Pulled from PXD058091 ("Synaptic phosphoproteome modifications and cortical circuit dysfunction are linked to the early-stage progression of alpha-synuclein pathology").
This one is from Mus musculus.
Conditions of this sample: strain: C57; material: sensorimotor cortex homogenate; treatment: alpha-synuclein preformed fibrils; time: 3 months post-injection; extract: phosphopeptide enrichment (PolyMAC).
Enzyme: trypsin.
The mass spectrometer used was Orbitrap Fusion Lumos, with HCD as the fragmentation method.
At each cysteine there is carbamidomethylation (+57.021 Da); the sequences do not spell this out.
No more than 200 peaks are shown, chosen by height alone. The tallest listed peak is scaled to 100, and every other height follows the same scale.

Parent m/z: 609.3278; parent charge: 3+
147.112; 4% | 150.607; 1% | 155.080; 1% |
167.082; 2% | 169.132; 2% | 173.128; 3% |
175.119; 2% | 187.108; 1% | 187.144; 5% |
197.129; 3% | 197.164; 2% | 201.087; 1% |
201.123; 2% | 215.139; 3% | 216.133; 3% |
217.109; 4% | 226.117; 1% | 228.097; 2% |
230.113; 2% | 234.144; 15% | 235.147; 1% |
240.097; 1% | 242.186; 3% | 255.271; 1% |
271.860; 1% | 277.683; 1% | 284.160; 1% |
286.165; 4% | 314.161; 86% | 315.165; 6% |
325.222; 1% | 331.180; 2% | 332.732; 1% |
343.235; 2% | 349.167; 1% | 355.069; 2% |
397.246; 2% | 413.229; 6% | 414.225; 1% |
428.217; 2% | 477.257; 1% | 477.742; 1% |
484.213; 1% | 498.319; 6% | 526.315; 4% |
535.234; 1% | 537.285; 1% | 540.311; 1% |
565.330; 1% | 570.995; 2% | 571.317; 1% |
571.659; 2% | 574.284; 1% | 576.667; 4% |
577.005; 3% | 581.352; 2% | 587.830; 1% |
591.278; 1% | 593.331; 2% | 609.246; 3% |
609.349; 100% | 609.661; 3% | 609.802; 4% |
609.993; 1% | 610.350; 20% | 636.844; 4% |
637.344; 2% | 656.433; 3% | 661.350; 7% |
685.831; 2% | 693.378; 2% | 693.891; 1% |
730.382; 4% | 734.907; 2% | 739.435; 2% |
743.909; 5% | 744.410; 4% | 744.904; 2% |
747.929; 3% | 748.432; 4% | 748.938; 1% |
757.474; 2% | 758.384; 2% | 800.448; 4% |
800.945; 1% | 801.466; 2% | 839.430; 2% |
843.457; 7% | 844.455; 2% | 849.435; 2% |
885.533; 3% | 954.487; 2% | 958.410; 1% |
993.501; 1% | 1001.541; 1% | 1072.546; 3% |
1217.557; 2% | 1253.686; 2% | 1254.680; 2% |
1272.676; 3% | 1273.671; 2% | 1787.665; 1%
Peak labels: 147.11 (y1); 216.13 (y2-H2O); 234.14 (y2); 235.15 (y2 iso1); 242.19 (b2); 325.22 (b3-H2O); 331.18 (y6++); 343.24 (b3); 349.17 (y3); 526.32 (b5-NH3); 576.67 (precursor-H3PO4+++); 577.01 (precursor-H3PO4+++ iso1); 593.33 (y11-H3PO4++); 636.84 (y12-H3PO4++); 637.34 (y12-H3PO4++ iso1); 656.43 (b6); 661.35 (y6); 685.83 (y12++); 693.38 (y13-H3PO4++); 743.91 (y14-H3PO4++); 744.41 (y14-H3PO4++ iso1); 747.93 (b14-H3PO4++); 748.43 (b14-H3PO4++ iso1); 748.94 (b14-H3PO4++ iso2); 757.47 (b7); 800.45 (y15-H3PO4++); 800.95 (y15-H3PO4++ iso1); 843.46 (y8-H3PO4); 844.46 (y8-H3PO4 iso1); 849.44 (y15++); 885.53 (b8); 1272.68 (y12-H3PO4); 1273.67 (y12-H3PO4 iso1)
What it could be:
- KLTISLTQLS[Phospho]PSKDSK | 99%
Error: +1.0 ppm
Explained intensity: 24%
Cleavages seen: 11 of 15
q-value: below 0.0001
Species: Mus musculus
Observed mass: 1824.962 Da